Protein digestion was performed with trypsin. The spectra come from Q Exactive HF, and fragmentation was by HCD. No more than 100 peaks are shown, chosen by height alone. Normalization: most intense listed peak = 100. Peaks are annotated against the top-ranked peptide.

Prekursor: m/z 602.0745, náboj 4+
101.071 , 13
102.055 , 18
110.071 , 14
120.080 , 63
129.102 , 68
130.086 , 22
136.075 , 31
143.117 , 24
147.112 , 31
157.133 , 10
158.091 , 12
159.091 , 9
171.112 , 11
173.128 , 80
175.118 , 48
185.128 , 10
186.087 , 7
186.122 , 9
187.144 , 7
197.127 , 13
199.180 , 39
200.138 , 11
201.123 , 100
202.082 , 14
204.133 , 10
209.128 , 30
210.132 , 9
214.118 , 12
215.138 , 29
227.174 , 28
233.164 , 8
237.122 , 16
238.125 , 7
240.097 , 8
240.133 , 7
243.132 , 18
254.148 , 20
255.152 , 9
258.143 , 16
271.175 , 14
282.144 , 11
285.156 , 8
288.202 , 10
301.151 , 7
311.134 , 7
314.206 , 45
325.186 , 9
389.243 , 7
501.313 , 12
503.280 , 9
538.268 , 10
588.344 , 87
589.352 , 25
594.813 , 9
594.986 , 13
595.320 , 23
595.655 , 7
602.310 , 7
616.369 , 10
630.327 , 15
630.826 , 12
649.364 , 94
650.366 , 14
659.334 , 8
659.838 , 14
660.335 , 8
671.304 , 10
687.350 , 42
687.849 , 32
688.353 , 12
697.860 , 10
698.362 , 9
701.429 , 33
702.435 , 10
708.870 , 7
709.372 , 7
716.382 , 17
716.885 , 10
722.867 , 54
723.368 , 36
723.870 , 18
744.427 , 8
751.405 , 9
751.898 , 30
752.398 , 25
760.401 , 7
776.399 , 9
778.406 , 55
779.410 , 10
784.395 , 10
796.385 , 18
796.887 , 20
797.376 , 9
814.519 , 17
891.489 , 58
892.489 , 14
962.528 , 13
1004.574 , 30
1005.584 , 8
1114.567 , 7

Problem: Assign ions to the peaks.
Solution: y1+ +R = 175.12, y2+ +I = 288.20, y4+ +NV = 501.31, y5+ +S = 588.34, y6+ +I = 701.43, y7+ +L = 814.52, b2+ +LG = 171.11, b3+ +S = 258.14, b7+ = 784.40, b10++ +PHG = 538.27, b11++ +L = 594.81, b12++ +A = 630.33, b13++ +N = 687.35, b14++ +A = 722.87, b15++ +M(+15.99) = 796.39, y1-NH3+ = 158.09, y2-NH3+ = 271.18, b3-H2O+ = 240.13, a2+ = 143.12, internal-SNV = 301.15, internal-LIS = 314.21, Imm-E = 102.06, Imm-H = 110.07, Imm-F = 120.08, y5+ M+1 = 589.35, b12++ M+1 = 630.83, b13++ M+1 = 687.85, b13++ M+2 = 688.35, y6+ M+1 = 702.44, b14++ M+1 = 723.37, b14++ M+2 = 723.87, b15++ M+1 = 796.89

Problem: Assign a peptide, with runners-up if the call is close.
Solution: LGSEFHIPHGLANAM(+15.99)LISNVIR (near certain)
Probably mixed in: ELAFQLGLEGK, charge 2, m/z 602.83; its peaks: y1+ = 147.11, y2+ = 204.13, b2+ = 243.13, y5+ = 503.28, y7+ = 744.43, y8+ = 891.49, y9+ = 962.53